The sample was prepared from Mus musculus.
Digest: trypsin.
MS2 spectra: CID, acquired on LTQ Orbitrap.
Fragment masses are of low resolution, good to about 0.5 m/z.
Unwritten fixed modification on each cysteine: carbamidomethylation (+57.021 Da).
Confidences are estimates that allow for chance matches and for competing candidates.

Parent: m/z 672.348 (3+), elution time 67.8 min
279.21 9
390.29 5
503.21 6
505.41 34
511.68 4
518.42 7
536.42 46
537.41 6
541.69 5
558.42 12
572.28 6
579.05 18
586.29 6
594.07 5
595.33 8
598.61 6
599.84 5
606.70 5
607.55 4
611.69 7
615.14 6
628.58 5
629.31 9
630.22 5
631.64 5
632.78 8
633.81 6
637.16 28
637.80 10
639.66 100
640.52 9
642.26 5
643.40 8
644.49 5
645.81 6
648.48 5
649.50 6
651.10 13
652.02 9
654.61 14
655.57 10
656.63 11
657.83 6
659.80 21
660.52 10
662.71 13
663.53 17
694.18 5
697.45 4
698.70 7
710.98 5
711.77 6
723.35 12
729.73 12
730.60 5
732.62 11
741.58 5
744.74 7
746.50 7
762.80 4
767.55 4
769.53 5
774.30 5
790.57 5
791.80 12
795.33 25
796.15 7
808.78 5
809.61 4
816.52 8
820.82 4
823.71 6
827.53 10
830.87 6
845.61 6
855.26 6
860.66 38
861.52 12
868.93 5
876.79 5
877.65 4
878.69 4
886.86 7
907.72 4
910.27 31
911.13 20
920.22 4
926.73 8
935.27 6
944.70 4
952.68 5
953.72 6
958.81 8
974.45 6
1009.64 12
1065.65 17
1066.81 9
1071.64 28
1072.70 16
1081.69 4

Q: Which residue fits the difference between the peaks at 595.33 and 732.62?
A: Here the gap is 137.29, a match for histidine (H) with its residue mass of 137.06.

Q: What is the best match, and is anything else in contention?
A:
  VPVMMLSSVPELHGYIDK, 0.99

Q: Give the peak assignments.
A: y9++ (536.42) | b5+ (558.42) | y5+ (595.33) | y11++ (629.31) | y17+++ (639.66) | y13++ (729.73) | y6+ (732.62) | y14++ (795.33) | b8-H2O+ or y7-H2O+ (827.53) | y15++ (860.66) | y16++ (910.27) | b9+ (944.70) | y9+ (1071.64) | y9+ isotope (1072.70)